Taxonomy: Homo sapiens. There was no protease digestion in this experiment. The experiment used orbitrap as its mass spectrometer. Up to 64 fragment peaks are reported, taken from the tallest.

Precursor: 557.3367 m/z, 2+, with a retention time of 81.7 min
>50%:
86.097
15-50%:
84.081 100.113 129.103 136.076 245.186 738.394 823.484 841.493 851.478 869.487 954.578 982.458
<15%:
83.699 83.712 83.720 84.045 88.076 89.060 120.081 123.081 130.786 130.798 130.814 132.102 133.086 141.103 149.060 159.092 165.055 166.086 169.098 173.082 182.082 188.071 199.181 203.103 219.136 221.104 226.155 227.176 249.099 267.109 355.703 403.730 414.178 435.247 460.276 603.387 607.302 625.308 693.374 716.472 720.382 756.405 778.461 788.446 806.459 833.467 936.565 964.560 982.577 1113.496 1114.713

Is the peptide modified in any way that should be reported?
No, there is none to report.

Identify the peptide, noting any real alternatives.
EHFKTILLL [very high, 99%]

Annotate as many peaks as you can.
84.045 imm(E-18), 84.081 imm(K-17), 86.097 imm(L/I), 120.081 imm(F), 132.102 y1, 227.176 y2-18, 245.186 y2, 249.099 b2-18, 267.109 b2, 414.178 b3, 435.247 b7(2+), 625.308 b5-18, 738.394 b6-18, 756.405 b6, 841.493 a7, 851.478 b7-18, 869.487 b7, 954.578 a8, 964.560 b8-18, 982.577 b8

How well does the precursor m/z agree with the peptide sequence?
Theoretical m/z = 557.3370, thus error = -0.5 ppm.

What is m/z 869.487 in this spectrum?
m/z 869.487 corresponds to b7, i.e. the first 7 residues (EHFKTIL), charge 1+.

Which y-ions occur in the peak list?
y1 and y2.

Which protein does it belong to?
CLIP-associating protein 1 (CLASP1, Q7Z460), residues 1342 to 1350; the same sequence is also encoded elsewhere (other genes: 1).